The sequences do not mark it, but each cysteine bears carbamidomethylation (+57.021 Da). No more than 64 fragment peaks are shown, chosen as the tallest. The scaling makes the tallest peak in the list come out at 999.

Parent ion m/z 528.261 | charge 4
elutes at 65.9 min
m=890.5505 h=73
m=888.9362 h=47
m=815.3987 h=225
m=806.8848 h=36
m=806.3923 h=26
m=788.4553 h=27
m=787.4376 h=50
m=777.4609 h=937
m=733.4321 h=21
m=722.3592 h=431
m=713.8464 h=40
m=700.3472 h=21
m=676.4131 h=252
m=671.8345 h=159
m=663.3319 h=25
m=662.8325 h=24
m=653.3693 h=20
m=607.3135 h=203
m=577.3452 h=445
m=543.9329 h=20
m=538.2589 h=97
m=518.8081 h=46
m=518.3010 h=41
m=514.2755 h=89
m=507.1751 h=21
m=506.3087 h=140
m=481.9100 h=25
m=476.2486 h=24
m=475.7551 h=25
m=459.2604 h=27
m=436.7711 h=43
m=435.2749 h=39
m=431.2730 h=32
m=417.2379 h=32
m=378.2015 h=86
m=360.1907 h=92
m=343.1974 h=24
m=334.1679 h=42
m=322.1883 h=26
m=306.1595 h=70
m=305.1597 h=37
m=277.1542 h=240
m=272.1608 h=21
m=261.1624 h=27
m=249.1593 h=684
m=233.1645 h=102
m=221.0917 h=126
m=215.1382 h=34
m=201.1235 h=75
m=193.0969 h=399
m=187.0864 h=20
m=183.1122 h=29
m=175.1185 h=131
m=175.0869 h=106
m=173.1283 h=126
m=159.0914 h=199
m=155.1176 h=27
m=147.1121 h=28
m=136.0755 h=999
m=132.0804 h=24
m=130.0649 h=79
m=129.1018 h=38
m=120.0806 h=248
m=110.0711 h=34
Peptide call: GYLFWTEWGHYPRIER (almost certain, 99%)
Modified residues: none
Matched intensity: 44%
Protein match: Prolow-density lipoprotein receptor-related protein 1 (Lrp1, Q91ZX7)
Position in protein: 2021-2036
Neutral mass: 2109.015 Da
Residues the ladder does not order: G1-Y2, G9-E15
Assigned peaks:
110.0711  imm H
120.0806  imm F
136.0755  imm Y
159.0914  imm W
175.1185  y1
193.0969  a2
221.0917  b2
481.9100  y11^3
514.2755  y8^2
543.9329  y12^3
607.3135  y9^2
653.3693  y5-17
662.8325  y10-18^2
663.3319  y10-18^2 iso1
671.8345  y10^2
713.8464  y11-17^2
722.3592  y11^2
806.3923  y12-18^2
806.8848  y12-17^2
815.3987  y12^2
888.9362  y13^2
Likely co-fragmented peptide: YLTVAAIFR (2+), giving b2 277.1542, y2 322.1883, b3 378.2015, y4 506.3087, y5 577.3452, y6 676.4131, y7 777.4609, y8 890.5505

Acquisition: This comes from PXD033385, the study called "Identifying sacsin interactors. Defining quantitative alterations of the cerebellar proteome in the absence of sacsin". The study's record names Homo sapiens and Mus musculus. Digest: trypsin. Fragmentation | HCD.